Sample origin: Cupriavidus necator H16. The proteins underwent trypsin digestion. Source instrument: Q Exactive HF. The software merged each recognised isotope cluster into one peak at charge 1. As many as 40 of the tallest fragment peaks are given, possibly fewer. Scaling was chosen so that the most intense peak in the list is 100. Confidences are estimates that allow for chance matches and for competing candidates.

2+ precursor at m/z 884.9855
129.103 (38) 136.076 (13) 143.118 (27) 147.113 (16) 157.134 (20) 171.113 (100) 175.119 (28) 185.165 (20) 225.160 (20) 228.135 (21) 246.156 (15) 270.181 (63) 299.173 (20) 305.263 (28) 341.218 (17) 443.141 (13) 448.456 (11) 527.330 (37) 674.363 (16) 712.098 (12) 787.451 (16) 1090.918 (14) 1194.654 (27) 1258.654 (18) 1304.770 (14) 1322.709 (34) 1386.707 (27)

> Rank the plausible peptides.
VAVLGAGGEDLLM(ox)PLAAR
Reliability: firm

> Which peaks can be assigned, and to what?
a2 143.118, b2 171.113, y1 175.119, y2 246.156, b3 270.181, LGAG internal 299.173, AVLG internal 341.218, y5 527.330, y6 674.363, y7 787.451, y12-CH4SO 1194.654, y12 1258.654, y14-CH4SO 1322.709, y14 1386.707

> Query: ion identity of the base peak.
mz=171.113; ion=b2; description=the first 2 residues (VA), charge 1+

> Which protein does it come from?
NADH-quinone oxidoreductase (nuoG, Q0KCS4), residues 401 to 418.

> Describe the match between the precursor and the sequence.
By calculation the m/z is 884.9849, which means an error of +0.6 ppm.

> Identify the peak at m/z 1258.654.
The m/z 1258.654 peak is y12, meaning the last 12 residues (GGEDLLMPLAAR), charge 1+.